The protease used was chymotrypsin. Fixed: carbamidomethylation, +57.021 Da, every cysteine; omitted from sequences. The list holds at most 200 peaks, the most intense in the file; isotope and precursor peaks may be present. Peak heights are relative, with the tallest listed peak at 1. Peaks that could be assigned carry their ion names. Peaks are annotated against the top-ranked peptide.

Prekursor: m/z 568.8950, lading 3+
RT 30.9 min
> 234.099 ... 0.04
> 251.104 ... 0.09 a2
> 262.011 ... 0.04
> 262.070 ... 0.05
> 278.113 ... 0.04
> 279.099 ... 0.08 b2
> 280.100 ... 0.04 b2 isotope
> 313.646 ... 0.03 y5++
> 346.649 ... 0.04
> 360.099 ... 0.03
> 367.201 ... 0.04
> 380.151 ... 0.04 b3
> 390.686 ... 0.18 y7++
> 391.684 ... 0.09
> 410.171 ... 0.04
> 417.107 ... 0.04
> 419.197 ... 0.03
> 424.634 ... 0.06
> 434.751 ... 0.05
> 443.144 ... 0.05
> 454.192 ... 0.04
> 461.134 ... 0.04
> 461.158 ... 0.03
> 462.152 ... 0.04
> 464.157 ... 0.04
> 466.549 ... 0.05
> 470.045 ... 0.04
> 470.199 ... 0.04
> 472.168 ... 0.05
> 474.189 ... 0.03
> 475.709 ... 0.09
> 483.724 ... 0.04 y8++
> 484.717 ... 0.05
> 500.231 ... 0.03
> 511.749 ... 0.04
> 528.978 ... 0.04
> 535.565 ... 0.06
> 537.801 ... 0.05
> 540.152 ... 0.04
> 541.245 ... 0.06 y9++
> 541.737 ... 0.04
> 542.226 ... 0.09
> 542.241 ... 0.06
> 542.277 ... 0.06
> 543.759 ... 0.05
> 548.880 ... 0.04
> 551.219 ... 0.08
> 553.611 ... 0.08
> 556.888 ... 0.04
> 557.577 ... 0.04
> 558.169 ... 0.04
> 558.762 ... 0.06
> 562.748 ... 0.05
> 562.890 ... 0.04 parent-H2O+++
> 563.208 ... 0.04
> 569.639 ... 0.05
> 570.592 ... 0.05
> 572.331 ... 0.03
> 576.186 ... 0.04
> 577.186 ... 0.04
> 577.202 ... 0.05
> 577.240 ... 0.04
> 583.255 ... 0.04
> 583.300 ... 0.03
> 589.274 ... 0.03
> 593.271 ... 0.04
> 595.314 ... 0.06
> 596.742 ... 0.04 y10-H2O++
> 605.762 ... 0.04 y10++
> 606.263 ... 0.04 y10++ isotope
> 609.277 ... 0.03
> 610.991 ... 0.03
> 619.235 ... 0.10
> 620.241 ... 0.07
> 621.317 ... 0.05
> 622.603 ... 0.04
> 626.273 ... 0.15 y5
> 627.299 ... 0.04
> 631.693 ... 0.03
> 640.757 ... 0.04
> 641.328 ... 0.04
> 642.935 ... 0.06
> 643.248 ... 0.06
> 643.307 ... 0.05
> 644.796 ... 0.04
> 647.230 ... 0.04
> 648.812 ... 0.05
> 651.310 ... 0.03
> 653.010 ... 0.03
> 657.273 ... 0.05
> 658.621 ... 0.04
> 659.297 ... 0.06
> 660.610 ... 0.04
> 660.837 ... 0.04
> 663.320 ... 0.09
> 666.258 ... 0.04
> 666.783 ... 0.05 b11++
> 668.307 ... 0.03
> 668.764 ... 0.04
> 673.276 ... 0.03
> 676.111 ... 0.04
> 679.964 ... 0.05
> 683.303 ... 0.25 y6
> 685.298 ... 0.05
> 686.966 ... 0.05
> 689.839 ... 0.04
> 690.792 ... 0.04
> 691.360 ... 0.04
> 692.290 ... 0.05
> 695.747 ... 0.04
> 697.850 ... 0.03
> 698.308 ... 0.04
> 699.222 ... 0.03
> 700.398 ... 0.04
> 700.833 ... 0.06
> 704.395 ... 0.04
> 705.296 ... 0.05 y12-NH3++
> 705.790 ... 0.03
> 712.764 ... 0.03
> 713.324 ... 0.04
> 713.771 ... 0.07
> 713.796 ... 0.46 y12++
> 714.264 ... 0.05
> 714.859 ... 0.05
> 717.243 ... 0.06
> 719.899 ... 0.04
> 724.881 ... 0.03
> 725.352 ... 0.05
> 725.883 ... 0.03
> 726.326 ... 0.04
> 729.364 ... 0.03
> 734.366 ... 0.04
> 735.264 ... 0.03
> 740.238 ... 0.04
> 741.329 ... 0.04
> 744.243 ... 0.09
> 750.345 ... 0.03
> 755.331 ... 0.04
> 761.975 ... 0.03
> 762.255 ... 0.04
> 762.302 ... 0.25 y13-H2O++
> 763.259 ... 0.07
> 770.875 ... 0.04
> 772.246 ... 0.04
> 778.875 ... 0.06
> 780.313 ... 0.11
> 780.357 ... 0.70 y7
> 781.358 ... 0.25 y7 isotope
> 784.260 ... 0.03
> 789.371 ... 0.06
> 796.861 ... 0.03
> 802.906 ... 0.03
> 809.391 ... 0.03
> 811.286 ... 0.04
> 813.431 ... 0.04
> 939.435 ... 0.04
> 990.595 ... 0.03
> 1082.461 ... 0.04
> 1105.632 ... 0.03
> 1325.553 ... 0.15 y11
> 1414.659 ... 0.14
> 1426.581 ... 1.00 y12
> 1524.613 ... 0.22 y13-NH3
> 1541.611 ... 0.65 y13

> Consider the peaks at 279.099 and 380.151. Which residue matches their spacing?
The residue mass of threonine (T) is 101.048, which matches the gap of 101.052.

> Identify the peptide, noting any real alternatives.
1) YDTDEDWPGPRCGH	99%

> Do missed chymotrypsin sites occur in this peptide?
Missed cleavages: 1; C-terminal to Y1.

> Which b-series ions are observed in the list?
b2, b3 and b11.